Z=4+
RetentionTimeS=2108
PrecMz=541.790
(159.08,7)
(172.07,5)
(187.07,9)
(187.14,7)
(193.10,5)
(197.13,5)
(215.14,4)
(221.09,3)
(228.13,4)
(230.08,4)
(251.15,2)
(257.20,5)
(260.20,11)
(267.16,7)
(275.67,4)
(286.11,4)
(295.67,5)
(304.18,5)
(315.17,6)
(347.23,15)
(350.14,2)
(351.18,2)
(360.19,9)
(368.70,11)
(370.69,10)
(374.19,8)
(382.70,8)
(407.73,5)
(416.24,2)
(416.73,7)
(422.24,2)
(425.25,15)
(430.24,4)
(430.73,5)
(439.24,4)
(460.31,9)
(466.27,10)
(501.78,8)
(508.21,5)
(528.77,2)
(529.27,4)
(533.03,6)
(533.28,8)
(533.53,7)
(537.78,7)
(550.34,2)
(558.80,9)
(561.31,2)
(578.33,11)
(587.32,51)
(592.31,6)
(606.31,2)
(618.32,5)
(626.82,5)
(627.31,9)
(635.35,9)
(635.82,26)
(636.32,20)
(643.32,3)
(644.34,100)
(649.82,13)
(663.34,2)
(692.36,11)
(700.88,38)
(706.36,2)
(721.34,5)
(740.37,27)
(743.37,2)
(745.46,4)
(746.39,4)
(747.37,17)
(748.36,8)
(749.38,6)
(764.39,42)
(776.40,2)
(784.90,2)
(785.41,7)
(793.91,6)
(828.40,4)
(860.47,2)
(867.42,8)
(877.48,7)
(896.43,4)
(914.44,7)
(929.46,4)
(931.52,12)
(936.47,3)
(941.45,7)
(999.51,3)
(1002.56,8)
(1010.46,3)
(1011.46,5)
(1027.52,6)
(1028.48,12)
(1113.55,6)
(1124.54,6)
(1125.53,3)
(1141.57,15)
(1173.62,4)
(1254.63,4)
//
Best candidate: KKTGYGELNGNAGEREISLK
How sure: 99%
Modified residues: none
Formula: C92H154N28O32
Calculated mass: 2163.1284 Da
Precursor neutral mass: 2163.131 Da
Order not shown by the fragments: T3-Y5, G13-E14, R15-E16, L19-K20
Matched peaks:
| m/z | ion |
|---|---|
| 260.20 | y2 |
| 347.23 | y3 |
| 460.31 | y4 |
| 745.46 | y6 |
| 931.52 | y8 |
| 466.27 | y8^2 |
| 1002.56 | y9 |
| 501.78 | y9^2 |
| 558.80 | y10^2 |
| 1173.62 | y11 |
| 587.32 | y11^2 |
| 644.34 | y12^2 |
| 700.88 | y13^2 |
| 793.91 | y15^2 |
| 257.20 | b2 |
| 578.33 | b5 |
| 635.35 | b6 |
| 764.39 | b7 |
| 382.70 | b7^2 |
| 877.48 | b8 |
| 439.24 | b8^2 |
| 635.82 | y12-17^2 |
| 692.36 | y13-17^2 |
| 784.90 | y15-18^2 |
| 785.41 | y15-17^2 |
| 561.31 | b5-17 |
| 618.32 | b6-17 |
| 746.39 | b7-18 |
| 747.37 | b7-17 |
| 374.19 | b7-17^2 |
| 430.24 | b8-18^2 |
| 430.73 | b8-17^2 |
| 550.34 | a5 |
| 159.08 | TG internal |
| 172.07 | NG internal |
| 187.07 | GE internal |
| 193.10 | GY-28 internal |
| 221.09 | GY internal |
| 228.13 | LN internal |
| 286.11 | NGN internal |
| 350.14 | YGE internal |

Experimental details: Organism of origin: Homo sapiens. Sample conditions: strain: U2OS; treatment: untreated; time: 0 h; extract: His10-SUMO-2 conjugate purification (denaturing). Enzymatic digestion was performed using trypsin. The method of fragmentation was HCD.